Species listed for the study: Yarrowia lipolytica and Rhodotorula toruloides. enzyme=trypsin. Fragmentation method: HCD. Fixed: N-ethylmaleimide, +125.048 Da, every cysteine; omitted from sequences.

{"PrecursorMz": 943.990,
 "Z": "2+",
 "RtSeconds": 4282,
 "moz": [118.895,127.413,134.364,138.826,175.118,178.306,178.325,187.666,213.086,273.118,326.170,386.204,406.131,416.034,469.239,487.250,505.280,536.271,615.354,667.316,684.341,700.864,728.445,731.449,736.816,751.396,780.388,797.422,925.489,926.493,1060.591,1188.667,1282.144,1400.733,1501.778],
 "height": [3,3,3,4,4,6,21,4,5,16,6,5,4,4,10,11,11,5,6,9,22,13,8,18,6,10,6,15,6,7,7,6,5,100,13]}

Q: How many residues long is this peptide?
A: 17 residues.

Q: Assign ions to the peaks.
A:
y1 175.12
PD internal 213.09
b3 273.12
b4 386.20
b5-H2O 469.24
b5 487.25
y5 615.35
y12++ 700.86
y6 728.45
y13++ 751.40
y9 1060.59
y10 1188.67
y12 1400.73
y13 1501.78

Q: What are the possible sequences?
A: SGQLTPDQFNALAQQIR (99%)

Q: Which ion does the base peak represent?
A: At m/z 1400.733: y12, corresponding to the last 12 residues (PDQFNALAQQIR), charge 1+.